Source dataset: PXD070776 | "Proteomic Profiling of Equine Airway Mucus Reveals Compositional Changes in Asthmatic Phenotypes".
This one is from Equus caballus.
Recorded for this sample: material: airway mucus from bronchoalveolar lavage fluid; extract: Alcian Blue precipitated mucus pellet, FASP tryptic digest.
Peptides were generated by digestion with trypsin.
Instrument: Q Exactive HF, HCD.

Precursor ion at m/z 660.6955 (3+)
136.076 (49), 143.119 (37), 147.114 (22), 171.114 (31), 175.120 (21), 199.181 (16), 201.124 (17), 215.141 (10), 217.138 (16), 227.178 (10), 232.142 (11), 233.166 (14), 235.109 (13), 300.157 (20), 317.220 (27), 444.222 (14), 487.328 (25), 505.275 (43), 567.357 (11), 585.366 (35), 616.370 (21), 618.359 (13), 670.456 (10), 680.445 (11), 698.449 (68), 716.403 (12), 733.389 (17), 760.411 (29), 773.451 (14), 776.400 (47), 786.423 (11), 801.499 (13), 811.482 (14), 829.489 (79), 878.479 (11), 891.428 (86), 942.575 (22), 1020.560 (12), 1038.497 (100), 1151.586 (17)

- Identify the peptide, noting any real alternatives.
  {"KIETIIMIFDC[+57.0215]EGLGLK": 0.99}

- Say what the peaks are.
  147.114 (y1), 317.220 (y3), 487.328 (y5), 616.370 (y6), 776.400 (y7), 891.428 (y8), 1038.497 (y9), 1151.586 (y10), 585.366 (b5), 698.449 (b6), 829.489 (b7), 942.575 (b8), 567.357 (b5-H2O), 680.445 (b6-H2O), 811.482 (b7-H2O), 670.456 (a6), 801.499 (a7), 143.119 (internal-GL-CO), 171.114 (internal-GL), 199.181 (internal-II-CO), 215.141 (internal-TI), 227.178 (internal-II), 300.157 (internal-EGL)